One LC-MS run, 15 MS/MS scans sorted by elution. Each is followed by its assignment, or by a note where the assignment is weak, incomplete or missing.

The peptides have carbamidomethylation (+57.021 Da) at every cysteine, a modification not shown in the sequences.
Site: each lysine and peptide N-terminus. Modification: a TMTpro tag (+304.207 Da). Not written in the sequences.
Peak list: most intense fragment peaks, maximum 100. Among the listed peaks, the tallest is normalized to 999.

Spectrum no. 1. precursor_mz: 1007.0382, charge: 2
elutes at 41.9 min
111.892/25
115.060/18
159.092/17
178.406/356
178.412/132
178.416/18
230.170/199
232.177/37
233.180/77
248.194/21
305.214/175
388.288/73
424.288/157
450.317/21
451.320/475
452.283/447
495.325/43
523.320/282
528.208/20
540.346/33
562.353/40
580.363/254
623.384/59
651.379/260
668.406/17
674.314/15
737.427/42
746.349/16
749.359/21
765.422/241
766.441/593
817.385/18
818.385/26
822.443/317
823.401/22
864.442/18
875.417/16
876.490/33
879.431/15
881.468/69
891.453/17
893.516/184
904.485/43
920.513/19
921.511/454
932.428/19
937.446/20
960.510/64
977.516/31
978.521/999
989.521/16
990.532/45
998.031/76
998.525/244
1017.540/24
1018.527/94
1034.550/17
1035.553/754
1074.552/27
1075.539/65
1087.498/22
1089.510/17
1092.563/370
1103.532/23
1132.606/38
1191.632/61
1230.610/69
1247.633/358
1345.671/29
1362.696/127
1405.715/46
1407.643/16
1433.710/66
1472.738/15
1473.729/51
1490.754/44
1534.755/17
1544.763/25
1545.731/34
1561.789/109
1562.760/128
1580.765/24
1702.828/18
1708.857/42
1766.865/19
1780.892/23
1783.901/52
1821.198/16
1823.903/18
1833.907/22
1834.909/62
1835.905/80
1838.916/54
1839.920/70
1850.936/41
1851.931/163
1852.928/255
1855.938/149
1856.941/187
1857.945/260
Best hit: FAQNGVNPDWEK 99%
Modifications: only the fixed ones
Cleavages seen: 11 of 11
Organism: Homo sapiens
Fragment annotation: 451.320 -> y1, 580.363 -> y2, 766.441 -> y3, 881.468 -> y4, 978.521 -> y5, 1092.563 -> y6, 1191.632 -> y7, 1362.696 -> y9, 1490.754 -> y10, 1561.789 -> y11, 452.283 -> b1, 523.320 -> b2, 651.379 -> b3, 765.422 -> b4, 822.443 -> b5, 921.511 -> b6, 1035.553 -> b7, 1132.606 -> b8, 1247.633 -> b9, 1433.710 -> b10, 1562.760 -> b11, 562.353 -> y2-H2O, 864.442 -> y4-NH3, 960.510 -> y5-H2O, 1074.552 -> y6-H2O, 1075.539 -> y6-NH3, 1345.671 -> y9-NH3, 1472.738 -> y10-H2O, 1473.729 -> y10-NH3, 904.485 -> b6-NH3, 1017.540 -> b7-H2O, 1018.527 -> b7-NH3, 1230.610 -> b9-NH3, 1545.731 -> b11-NH3, 424.288 -> a1, 495.325 -> a2, 623.384 -> a3, 737.427 -> a4, 893.516 -> a6, 1405.715 -> a10, 1534.755 -> a11, 998.031 -> prec-H2O++, 998.525 -> prec-NH3++, 528.208 -> int. PDWE, 159.092 -> W immonium, 305.214 -> cleaved tag

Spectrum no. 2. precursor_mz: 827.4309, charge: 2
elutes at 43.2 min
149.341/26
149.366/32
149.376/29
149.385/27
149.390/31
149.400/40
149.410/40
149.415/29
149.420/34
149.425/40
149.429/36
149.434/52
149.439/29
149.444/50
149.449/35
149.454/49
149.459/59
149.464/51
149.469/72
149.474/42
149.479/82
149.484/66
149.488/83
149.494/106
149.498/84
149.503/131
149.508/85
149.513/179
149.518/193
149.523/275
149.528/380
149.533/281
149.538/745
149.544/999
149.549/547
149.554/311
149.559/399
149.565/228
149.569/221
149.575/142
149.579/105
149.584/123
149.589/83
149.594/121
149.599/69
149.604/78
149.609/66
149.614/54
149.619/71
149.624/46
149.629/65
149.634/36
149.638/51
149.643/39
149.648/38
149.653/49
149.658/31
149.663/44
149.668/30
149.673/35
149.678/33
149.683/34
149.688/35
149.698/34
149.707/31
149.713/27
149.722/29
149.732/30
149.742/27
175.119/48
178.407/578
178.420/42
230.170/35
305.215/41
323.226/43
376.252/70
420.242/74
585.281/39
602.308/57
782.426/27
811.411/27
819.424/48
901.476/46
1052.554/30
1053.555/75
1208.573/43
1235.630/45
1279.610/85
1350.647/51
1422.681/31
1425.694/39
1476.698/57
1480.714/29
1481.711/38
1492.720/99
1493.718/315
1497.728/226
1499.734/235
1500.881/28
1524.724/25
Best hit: no peptide assigned

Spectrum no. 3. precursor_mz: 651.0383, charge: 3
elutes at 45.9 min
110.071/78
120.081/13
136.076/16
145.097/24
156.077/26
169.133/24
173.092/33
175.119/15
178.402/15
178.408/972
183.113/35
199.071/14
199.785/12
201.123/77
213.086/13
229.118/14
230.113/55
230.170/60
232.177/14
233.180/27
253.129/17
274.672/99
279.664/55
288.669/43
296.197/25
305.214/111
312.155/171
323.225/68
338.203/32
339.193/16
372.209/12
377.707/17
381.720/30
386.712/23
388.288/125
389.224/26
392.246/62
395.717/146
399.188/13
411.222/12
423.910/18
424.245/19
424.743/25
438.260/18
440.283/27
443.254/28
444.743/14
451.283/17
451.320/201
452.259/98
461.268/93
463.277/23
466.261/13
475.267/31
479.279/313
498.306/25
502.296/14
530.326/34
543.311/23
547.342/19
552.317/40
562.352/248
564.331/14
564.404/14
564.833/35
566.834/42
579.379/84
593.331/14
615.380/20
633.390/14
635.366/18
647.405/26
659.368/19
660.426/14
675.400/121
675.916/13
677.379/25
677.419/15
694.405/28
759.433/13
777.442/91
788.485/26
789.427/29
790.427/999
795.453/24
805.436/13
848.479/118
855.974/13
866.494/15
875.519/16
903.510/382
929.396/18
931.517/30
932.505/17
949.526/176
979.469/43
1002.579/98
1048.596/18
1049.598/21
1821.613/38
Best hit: no peptide assigned

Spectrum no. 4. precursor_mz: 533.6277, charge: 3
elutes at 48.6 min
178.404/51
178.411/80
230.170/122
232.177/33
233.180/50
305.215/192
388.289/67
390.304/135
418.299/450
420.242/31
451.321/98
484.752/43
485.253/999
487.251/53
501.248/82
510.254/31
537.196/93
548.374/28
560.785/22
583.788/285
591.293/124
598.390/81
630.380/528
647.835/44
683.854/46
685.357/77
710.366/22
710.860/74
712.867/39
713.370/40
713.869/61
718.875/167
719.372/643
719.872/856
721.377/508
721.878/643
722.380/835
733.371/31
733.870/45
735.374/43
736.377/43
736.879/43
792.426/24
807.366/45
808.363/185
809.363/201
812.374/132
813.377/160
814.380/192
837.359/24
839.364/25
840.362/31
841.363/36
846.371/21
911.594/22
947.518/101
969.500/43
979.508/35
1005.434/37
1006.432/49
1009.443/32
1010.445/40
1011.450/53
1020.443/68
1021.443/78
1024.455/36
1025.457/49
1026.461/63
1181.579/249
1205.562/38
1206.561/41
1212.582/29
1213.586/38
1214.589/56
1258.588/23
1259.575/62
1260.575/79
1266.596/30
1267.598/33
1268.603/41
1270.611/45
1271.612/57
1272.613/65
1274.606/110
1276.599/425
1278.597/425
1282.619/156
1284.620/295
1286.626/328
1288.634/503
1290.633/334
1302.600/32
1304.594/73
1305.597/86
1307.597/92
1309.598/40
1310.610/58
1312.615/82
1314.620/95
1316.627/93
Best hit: LPDGYEFK plus a sodium ion in place of a proton (+21.982 Da), site not determined 80%
Fragment annotation: 451.321 -> y1, 598.390 -> y2, 969.500 -> y5, 485.253 -> y5++, 1181.579 -> y7, 591.293 -> y7++, 418.299 -> b1, 630.380 -> b3, 390.304 -> a1, 305.215 -> cleaved tag

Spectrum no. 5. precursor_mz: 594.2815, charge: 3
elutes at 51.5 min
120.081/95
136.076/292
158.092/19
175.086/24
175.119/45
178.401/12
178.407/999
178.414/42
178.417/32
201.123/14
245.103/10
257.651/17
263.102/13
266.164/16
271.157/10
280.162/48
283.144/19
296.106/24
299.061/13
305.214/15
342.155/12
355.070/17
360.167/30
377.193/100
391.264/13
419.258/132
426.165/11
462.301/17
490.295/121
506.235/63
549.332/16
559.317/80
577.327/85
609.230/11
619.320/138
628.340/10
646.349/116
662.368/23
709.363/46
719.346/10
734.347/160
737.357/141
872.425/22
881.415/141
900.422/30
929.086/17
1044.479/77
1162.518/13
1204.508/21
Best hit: NASCYFDIEW(ox)R 90%
Modifications: oxidation on W10
Cleavages seen: 10 of 10
Organism: Homo sapiens
Fragment annotation: 175.119 -> y1, 377.193 -> y2, 506.235 -> y3, 619.320 -> y4, 734.347 -> y5, 881.415 -> y6, 1044.479 -> y7, 1204.508 -> y8, 419.258 -> b1, 490.295 -> b2, 577.327 -> b3, 737.357 -> b4, 900.422 -> b5, 1162.518 -> b7, 158.092 -> y1-NH3, 360.167 -> y2-NH3, 559.317 -> b3-H2O, 719.346 -> b4-H2O, 391.264 -> a1, 462.301 -> a2, 549.332 -> a3, 709.363 -> a4, 872.425 -> a5, 263.102 -> int. FD, 426.165 -> int. YFD, 120.081 -> F immonium, 136.076 -> Y immonium, 305.214 -> cleaved tag

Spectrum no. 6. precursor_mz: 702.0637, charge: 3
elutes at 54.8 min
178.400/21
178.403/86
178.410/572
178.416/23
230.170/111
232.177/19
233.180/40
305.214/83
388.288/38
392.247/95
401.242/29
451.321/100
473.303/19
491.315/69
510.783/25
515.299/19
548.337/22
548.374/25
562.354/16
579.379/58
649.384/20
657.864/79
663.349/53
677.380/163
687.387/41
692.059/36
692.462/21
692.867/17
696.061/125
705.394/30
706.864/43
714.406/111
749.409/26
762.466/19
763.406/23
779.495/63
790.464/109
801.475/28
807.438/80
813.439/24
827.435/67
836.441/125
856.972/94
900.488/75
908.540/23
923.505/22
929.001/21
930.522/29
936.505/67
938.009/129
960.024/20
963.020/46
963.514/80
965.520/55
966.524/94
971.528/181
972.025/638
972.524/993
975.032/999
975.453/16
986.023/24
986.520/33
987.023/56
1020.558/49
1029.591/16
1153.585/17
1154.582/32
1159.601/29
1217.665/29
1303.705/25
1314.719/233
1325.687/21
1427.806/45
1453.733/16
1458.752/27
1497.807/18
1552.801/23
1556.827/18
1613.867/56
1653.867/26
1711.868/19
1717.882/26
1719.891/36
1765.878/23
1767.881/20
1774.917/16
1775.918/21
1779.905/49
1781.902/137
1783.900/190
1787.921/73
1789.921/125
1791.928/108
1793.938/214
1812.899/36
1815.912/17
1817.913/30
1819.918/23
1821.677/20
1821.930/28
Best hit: SVGELPSTVESLQK with a sodium ion in place of a proton (+21.982 Da) (unlocalised) 90%
Organism: Homo sapiens
Fragment annotation: 451.321 -> y1, 579.379 -> y2, 692.462 -> y3, 779.495 -> y4, 930.522 -> y5, 1029.591 -> y6, 515.299 -> y6++, 1217.665 -> y8, 1314.719 -> y9, 657.864 -> y9++, 1427.806 -> y10, 714.406 -> y10++, 1613.867 -> y12, 807.438 -> y12++, 856.972 -> y13++, 392.247 -> b1, 491.315 -> b2, 548.337 -> b3, 677.380 -> b4, 790.464 -> b5, 1325.687 -> b10, 1653.867 -> b13, 562.354 -> y2-NH3, 762.466 -> y4-NH3, 473.303 -> b2-H2O, 649.384 -> a4, 696.061 -> prec-H2O+++, 305.214 -> cleaved tag

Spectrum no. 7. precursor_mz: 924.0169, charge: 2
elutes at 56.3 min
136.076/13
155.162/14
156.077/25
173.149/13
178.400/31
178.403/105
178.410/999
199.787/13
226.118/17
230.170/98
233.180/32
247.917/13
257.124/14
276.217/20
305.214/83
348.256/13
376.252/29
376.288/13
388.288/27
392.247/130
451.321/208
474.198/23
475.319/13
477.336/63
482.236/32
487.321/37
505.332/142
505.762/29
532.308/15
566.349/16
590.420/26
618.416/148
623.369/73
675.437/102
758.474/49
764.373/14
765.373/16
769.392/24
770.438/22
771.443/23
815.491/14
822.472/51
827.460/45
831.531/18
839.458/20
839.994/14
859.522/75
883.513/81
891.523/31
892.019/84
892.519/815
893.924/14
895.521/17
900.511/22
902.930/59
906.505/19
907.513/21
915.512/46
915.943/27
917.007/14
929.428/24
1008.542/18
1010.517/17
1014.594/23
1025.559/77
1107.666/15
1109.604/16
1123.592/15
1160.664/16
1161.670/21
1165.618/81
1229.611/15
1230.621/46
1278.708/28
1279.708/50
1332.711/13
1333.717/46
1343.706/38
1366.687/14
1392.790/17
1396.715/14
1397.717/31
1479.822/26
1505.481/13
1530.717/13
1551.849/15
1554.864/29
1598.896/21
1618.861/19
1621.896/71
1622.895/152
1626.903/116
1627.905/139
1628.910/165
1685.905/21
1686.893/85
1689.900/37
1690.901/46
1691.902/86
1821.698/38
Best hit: SILGM(ox)TPGFGDK 99%
Modifications: oxidation on M5
Cleavages seen: 10 of 11
Organism: Homo sapiens
Fragment annotation: 451.321 -> y1, 566.349 -> y2, 623.369 -> y3, 770.438 -> y4, 827.460 -> y5, 1025.559 -> y7, 1229.611 -> y9, 392.247 -> b1, 505.332 -> b2, 618.416 -> b3, 675.437 -> b4, 822.472 -> b5, 1396.715 -> b11, 906.505 -> y6-H2O, 1008.542 -> y7-NH3, 1165.618 -> y9-CH4SO, 1278.708 -> y10-CH4SO, 487.321 -> b2-H2O, 758.474 -> b5-CH4SO, 859.522 -> b6-CH4SO, 1160.664 -> b9-CH4SO, 1332.711 -> b11-CH4SO, 477.336 -> a2, 590.420 -> a3, 892.019 -> prec-CH4SO++, 474.198 -> int. PGFGD, 305.214 -> cleaved tag, 907.513 -> y6-H2O isotope, 1161.670 -> b9-CH4SO isotope

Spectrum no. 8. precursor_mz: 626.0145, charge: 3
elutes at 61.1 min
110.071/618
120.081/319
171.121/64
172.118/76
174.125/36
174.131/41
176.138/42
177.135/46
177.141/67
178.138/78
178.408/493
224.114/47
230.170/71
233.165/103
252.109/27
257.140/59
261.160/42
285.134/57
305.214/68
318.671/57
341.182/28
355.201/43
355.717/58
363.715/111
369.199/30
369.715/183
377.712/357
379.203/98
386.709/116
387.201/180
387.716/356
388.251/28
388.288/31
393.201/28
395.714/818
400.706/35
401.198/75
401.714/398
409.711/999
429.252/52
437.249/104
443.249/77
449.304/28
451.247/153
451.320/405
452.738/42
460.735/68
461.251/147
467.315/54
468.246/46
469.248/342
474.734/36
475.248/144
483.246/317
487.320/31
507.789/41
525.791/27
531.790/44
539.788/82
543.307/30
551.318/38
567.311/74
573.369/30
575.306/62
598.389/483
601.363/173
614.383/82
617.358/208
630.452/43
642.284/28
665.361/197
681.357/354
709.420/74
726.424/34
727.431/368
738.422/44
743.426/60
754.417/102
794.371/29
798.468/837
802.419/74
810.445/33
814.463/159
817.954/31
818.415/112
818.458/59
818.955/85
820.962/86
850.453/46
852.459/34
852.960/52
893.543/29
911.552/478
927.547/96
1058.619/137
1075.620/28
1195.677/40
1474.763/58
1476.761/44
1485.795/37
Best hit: M(diox)VNHFIAEFK 90%
Modifications: dioxidation on M1
Cleavages seen: 9 of 9
Organism: Homo sapiens
Fragment annotation: 451.320 -> y1, 598.389 -> y2, 727.431 -> y3, 798.468 -> y4, 911.552 -> y5, 1058.619 -> y6, 1195.677 -> y7, 437.249 -> y8+++, 468.246 -> b1, 567.311 -> b2, 681.357 -> b3, 818.415 -> b4, 409.711 -> b4++, 483.246 -> b5++, 539.788 -> b6++, 575.306 -> b7++, 709.420 -> y3-H2O, 893.543 -> y5-H2O, 400.706 -> b4-H2O++, 401.198 -> b4-NH3++, 474.734 -> b5-NH3++, 224.114 -> int. NH-CO, 233.165 -> int. FI-CO, 252.109 -> int. NH, 257.140 -> int. HF-CO, 261.160 -> int. FI, 285.134 -> int. HF, 110.071 -> H immonium, 120.081 -> F immonium, 305.214 -> cleaved tag

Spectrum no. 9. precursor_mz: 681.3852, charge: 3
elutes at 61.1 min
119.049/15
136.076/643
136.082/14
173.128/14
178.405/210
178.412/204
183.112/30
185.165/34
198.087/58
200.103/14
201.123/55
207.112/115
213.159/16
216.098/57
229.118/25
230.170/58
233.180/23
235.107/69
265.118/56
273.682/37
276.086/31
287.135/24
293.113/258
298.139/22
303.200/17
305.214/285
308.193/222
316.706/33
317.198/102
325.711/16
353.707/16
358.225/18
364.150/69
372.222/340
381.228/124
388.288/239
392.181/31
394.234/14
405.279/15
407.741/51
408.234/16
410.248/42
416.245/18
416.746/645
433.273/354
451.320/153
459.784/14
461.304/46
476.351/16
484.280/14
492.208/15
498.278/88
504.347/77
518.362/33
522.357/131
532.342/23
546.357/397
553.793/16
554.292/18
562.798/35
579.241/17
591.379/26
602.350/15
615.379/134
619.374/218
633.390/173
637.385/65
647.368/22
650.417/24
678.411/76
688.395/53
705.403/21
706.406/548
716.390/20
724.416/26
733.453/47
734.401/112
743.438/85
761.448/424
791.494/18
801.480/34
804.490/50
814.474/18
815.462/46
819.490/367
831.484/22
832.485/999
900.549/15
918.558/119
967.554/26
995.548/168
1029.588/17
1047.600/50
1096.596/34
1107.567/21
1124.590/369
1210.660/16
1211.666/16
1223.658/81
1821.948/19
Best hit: unknown

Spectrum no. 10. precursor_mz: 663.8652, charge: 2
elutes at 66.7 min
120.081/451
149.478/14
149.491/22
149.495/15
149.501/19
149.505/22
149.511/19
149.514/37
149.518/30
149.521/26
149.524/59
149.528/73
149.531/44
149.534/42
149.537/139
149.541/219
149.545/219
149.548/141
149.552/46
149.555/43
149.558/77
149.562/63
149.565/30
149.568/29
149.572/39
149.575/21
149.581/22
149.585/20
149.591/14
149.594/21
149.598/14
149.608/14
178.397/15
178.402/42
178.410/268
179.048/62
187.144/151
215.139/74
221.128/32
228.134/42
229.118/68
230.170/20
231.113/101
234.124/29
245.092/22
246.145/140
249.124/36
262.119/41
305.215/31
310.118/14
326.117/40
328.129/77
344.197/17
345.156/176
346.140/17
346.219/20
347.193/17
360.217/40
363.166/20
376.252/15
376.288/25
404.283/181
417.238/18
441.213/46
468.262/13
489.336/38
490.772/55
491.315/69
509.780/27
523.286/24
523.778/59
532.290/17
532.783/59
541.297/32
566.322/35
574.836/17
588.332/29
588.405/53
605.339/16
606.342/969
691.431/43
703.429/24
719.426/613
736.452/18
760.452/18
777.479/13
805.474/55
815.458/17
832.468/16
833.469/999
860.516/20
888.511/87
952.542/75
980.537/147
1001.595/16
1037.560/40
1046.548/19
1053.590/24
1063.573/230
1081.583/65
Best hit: VSDINFTLN 99%
Modifications: only the fixed ones
Cleavages seen: 7 of 8
Organism: Homo sapiens
Fragment annotation: 246.145 -> y2, 347.193 -> y3, 404.283 -> b1, 491.315 -> b2, 606.342 -> b3, 719.426 -> b4, 833.469 -> b5, 980.537 -> b6, 1081.583 -> b7, 228.134 -> y2-H2O, 229.118 -> y2-NH3, 588.332 -> b3-H2O, 815.458 -> b5-H2O, 1063.573 -> b7-H2O, 376.288 -> a1, 691.431 -> a4, 805.474 -> a5, 952.542 -> a6, 1053.590 -> a7, 187.144 -> int. TL-CO, 215.139 -> int. TL, 221.128 -> int. FT-CO, 231.113 -> int. FT-H2O, 234.124 -> int. NF-CO, 249.124 -> int. FT, 262.119 -> int. NF, 345.156 -> int. NFT-H2O, 363.166 -> int. NFT, 120.081 -> F immonium, 305.215 -> cleaved tag

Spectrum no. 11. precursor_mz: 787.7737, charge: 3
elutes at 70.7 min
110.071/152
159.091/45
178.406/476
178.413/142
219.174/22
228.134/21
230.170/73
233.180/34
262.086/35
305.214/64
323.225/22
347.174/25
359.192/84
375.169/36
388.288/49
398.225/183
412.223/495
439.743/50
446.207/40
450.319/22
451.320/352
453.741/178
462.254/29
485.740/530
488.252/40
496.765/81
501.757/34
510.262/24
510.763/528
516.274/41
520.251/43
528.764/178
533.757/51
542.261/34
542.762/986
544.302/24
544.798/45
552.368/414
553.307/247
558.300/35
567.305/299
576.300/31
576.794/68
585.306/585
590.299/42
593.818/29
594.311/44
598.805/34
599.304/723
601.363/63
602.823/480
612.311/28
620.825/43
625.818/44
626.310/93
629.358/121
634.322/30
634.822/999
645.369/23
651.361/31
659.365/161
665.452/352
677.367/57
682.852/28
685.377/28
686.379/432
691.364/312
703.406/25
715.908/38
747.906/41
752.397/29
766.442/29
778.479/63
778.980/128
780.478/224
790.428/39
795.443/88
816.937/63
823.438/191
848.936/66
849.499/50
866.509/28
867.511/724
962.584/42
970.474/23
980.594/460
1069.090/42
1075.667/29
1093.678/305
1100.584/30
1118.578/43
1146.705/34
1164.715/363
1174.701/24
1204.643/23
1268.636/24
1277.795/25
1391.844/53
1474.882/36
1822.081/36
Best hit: N(-nh3)GGLGHM(ox)NIALLSDLTK 70%
Fragment annotation: 451.320 -> y1, 552.368 -> y2, 665.452 -> y3, 780.478 -> y4, 867.511 -> y5, 980.594 -> y6, 1093.678 -> y7, 1164.715 -> y8, 1277.795 -> y9, 1391.844 -> y10, 516.274 -> b3, 629.358 -> b4, 686.379 -> b5, 823.438 -> b6, 412.223 -> b6++, 970.474 -> b7, 485.740 -> b7++, 542.762 -> b8++, 599.304 -> b9++, 1268.636 -> b10, 634.822 -> b10++, 691.364 -> b11++, 747.906 -> b12++, 848.936 -> b14++, 849.499 -> y5-H2O, 962.584 -> y6-H2O, 1075.667 -> y7-H2O, 1146.705 -> y8-H2O, 1474.882 -> y11-CH4SO, 533.757 -> b8-H2O++, 590.299 -> b9-H2O++, 1204.643 -> b10-CH4SO, 625.818 -> b10-H2O++, 626.310 -> b10-NH3++, 682.852 -> b11-NH3++, 601.363 -> a4, 795.443 -> a6, 766.442 -> prec-CH4SO+++, 228.134 -> int. NI, 262.086 -> int. M(ox)N, 375.169 -> int. M(ox)NI, 446.207 -> int. M(ox)NIA, 110.071 -> H immonium, 305.214 -> cleaved tag

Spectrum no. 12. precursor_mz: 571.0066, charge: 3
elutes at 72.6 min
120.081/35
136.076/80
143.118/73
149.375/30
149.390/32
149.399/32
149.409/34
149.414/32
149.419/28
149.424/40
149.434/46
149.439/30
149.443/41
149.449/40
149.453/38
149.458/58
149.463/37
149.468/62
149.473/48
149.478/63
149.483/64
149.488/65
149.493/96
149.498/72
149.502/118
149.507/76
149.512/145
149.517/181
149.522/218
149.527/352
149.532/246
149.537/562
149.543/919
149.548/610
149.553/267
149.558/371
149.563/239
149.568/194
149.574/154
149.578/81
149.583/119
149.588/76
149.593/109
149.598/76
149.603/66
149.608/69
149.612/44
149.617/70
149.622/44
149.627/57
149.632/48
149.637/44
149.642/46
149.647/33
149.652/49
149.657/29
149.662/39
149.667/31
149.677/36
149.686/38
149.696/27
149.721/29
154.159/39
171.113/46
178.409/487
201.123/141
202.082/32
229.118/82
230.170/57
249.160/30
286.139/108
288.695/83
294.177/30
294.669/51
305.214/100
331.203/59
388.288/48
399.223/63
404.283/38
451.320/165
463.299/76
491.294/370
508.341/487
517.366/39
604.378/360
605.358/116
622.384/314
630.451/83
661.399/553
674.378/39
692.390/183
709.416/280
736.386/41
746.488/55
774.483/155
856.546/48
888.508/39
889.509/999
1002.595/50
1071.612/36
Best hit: WIGLDLSNGK 99%
Modifications: only the fixed ones
Cleavages seen: 9 of 9
Organism: Homo sapiens
Fragment annotation: 451.320 -> y1, 508.341 -> y2, 622.384 -> y3, 709.416 -> y4, 491.294 -> b1, 604.378 -> b2, 661.399 -> b3, 774.483 -> b4, 889.509 -> b5, 1002.595 -> b6, 605.358 -> y3-NH3, 692.390 -> y4-NH3, 1071.612 -> b7-H2O, 463.299 -> a1, 746.488 -> a4, 286.139 -> int. GLD, 399.223 -> int. IGLD, 305.214 -> cleaved tag

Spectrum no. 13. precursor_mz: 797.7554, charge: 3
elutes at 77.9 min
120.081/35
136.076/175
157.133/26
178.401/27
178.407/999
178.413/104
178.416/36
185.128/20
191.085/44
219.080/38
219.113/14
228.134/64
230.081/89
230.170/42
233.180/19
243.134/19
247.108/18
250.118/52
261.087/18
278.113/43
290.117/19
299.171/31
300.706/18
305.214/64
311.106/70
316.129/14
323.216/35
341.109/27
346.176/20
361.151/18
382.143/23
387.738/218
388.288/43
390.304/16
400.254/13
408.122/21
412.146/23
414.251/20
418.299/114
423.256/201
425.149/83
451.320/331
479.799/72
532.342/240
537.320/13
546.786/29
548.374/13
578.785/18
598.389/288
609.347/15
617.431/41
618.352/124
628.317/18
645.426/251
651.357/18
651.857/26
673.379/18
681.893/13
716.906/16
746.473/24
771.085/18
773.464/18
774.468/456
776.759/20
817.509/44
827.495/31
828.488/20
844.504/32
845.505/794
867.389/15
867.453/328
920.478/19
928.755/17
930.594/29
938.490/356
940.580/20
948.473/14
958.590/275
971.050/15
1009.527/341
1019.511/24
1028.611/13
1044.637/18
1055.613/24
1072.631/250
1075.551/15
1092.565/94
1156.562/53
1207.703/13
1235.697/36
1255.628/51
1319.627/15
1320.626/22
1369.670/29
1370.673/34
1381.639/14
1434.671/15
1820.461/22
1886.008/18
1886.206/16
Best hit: LNLEAINYM(ox)AAD(-h2o)GDFK 50% / LNLEAINYM(ox)AADGD(-h2o)FK 40%
Same sequence; the site is what is uncertain.
Organism: Homo sapiens
Fragment annotation (best match): 451.320 -> y1, 598.389 -> y2, 867.453 -> y5, 938.490 -> y6, 1009.527 -> y7, 1156.562 -> y8, 578.785 -> y8++, 1319.627 -> y9, 418.299 -> b1, 532.342 -> b2, 645.426 -> b3, 774.468 -> b4, 845.505 -> b5, 958.590 -> b6, 1072.631 -> b7, 1235.697 -> b8, 920.478 -> y6-H2O, 1092.565 -> y8-CH4SO, 546.786 -> y8-CH4SO++, 1255.628 -> y9-CH4SO, 1369.670 -> y10-CH4SO, 827.495 -> b5-H2O, 940.580 -> b6-H2O, 1055.613 -> b7-NH3, 390.304 -> a1, 617.431 -> a3, 746.473 -> a4, 817.509 -> a5, 930.594 -> a6, 1044.637 -> a7, 1207.703 -> a8, 157.133 -> int. AI-CO, 185.128 -> int. AI, 191.085 -> int. M(ox)A-CO, 219.080 -> int. M(ox)A, 228.134 -> int. NL, 243.134 -> int. LE, 250.118 -> int. NY-CO, 278.113 -> int. NY, 290.117 -> int. M(ox)AA, 299.171 -> int. AIN, 311.106 -> int. YM(ox), 341.109 -> int. AD(-h2o)GD, 382.143 -> int. YM(ox)A, 425.149 -> int. NYM(ox), 120.081 -> F immonium, 136.076 -> Y immonium, 305.214 -> cleaved tag, 1320.626 -> y9 isotope, 1370.673 -> y10-CH4SO isotope

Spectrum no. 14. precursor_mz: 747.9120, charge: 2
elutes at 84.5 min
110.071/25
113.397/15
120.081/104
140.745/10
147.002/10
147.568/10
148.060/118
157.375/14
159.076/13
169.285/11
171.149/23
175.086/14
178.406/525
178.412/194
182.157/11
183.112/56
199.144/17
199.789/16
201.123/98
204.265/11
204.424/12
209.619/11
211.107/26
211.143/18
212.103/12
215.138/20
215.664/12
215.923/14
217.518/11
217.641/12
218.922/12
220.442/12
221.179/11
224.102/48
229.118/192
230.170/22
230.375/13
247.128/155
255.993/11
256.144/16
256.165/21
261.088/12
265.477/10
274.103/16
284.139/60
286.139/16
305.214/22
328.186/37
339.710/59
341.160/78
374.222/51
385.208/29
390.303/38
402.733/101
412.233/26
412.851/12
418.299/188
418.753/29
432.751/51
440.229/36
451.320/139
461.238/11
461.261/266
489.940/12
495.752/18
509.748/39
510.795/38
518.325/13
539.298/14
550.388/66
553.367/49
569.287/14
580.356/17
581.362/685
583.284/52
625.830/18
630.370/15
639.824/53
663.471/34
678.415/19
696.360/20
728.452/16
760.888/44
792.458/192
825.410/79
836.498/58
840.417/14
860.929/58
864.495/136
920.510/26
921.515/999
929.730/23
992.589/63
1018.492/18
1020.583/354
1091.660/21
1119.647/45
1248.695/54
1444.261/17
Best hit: LYPWGVVEVE 99%
Modifications: only the fixed ones
Cleavages seen: 9 of 9
Organism: Homo sapiens
Fragment annotation: 148.060 -> y1, 247.128 -> y2, 418.299 -> b1, 581.362 -> b2, 678.415 -> b3, 864.495 -> b4, 921.515 -> b5, 1020.583 -> b6, 1119.647 -> b7, 1248.695 -> b8, 229.118 -> y2-H2O, 390.303 -> a1, 553.367 -> a2, 836.498 -> a4, 992.589 -> a6, 1091.660 -> a7, 171.149 -> int. VV-CO, 199.144 -> int. VV, 256.144 -> int. PW-CO, 256.165 -> int. GVV, 284.139 -> int. PW, 328.186 -> int. VVE, 341.160 -> int. PWG, 385.208 -> int. GVVE, 440.229 -> int. PWGV, 539.298 -> int. PWGVV, 305.214 -> cleaved tag

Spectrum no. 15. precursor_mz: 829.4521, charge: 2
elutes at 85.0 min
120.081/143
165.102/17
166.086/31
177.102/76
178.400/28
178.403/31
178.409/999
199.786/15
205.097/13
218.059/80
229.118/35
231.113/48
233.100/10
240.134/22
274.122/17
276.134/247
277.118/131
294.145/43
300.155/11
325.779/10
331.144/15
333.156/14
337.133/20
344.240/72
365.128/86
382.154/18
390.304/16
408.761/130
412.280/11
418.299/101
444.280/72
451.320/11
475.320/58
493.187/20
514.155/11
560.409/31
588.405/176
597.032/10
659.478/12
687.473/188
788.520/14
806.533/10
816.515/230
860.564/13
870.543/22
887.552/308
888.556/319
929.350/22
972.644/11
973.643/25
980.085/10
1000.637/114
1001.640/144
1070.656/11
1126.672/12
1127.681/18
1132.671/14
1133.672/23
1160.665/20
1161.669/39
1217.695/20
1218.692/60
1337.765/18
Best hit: IGLVEALCGFQF 99%
Modifications: only the fixed ones
Cleavages seen: 11 of 11
Organism: Homo sapiens
Fragment annotation: 166.086 -> y1, 294.145 -> y2, 418.299 -> b1, 475.320 -> b2, 588.405 -> b3, 687.473 -> b4, 816.515 -> b5, 887.552 -> b6, 1000.637 -> b7, 1160.665 -> b8, 1217.695 -> b9, 276.134 -> y2-H2O, 277.118 -> y2-NH3, 390.304 -> a1, 560.409 -> a3, 659.478 -> a4, 788.520 -> a5, 972.644 -> a7, 1132.671 -> a8, 300.155 -> int. VEA, 331.144 -> int. LCG, 333.156 -> int. GFQ, 365.128 -> int. CGF, 493.187 -> int. CGFQ, 120.081 -> F immonium, 888.556 -> b6 isotope

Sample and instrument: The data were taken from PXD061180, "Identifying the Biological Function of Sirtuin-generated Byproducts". Taxonomy: Homo sapiens. Experimental condition: strain: HCT116; material: cell lysate; extract: soluble fraction after 48-58 °C heat gradient; multiplexed treatments: water control, O-acetyl-ADP-ribose, ADP-ribose, nicotinamide, NAD, AMP (1 mM each). The peptides result from digestion with trypsin. The peptide ions were fragmented by HCD; the mass spectrometer was Orbitrap Fusion Lumos.